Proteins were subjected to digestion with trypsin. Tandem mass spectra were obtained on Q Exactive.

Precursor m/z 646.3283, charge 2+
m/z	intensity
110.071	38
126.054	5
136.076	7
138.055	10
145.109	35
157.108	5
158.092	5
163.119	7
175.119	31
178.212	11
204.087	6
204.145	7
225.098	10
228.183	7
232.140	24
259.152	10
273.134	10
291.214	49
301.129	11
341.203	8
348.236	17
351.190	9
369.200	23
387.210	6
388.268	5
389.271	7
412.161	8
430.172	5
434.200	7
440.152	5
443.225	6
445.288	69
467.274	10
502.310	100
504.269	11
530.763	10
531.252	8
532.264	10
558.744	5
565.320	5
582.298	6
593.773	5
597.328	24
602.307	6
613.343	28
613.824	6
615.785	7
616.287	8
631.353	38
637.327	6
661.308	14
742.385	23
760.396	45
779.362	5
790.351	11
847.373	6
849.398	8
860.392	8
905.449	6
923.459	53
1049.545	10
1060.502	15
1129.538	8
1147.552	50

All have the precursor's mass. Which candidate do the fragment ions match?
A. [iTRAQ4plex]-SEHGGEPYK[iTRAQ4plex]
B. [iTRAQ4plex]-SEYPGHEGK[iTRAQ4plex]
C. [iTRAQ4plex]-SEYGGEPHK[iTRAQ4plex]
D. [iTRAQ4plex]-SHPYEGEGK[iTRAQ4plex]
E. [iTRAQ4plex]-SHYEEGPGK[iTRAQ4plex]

[iTRAQ4plex]-SHYEEGPGK[iTRAQ4plex], choice E.

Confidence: 99%
Assignments: 291.214 -> y1; 348.236 -> y2; 445.288 -> y3; 502.310 -> y4; 631.353 -> y5; 760.396 -> y6; 923.459 -> y7; 530.763 -> y8²⁺; 232.140 -> b1; 369.200 -> b2; 532.264 -> b3; 661.308 -> b4; 790.351 -> b5; 847.373 -> b6; 613.343 -> y5-H2O; 742.385 -> y6-H2O; 905.449 -> y7-H2O; 351.190 -> b2-H2O; 204.145 -> a1; 341.203 -> a2; 504.269 -> a3; 637.327 -> precursor-H2O²⁺; 273.134 -> internal HY-CO; 301.129 -> internal HY; 412.161 -> internal HYE-H2O; 430.172 -> internal HYE; 110.071 -> imm(H); 136.076 -> imm(Y); 145.109 -> cleaved tag